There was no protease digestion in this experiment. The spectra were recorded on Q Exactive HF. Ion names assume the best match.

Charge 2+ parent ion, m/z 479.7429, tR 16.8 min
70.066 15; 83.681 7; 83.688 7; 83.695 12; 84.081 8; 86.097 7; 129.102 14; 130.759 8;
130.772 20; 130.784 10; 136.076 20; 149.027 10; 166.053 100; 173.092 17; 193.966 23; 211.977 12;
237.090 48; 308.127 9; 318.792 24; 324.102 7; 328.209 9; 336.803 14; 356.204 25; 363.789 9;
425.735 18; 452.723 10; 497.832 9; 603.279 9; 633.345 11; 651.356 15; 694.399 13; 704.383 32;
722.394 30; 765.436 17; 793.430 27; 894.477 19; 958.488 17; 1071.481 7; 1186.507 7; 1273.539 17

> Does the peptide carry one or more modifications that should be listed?
Yes, oxidation on M9.

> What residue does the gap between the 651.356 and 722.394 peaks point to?
Observed 71.038, residue mass 71.037, matched to alanine (A).

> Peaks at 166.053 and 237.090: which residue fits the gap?
The gap equals 71.037 and corresponds to alanine (A), which has a residue mass of 71.037.

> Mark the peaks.
166.053 (y1); 237.090 (y2); 308.127 (y3); 603.279 (y6); 356.204 (b3); 651.356 (b6); 722.394 (b7); 793.430 (b8); 173.092 (y2-CH4SO); 633.345 (b6-H2O); 704.383 (b7-H2O); 328.209 (a3); 694.399 (a7); 765.436 (a8); 70.066 (immonium P)

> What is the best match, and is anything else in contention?
RQAPPTAAM[Oxidation] (0.99)

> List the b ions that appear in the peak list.
b3, b6, b7 and b8.

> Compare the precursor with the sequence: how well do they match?
Expected m/z 479.7424; deviation +1.1 ppm.

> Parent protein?
Zinc finger protein 462 (ZNF462, Q96JM2), residues 1148 to 1156.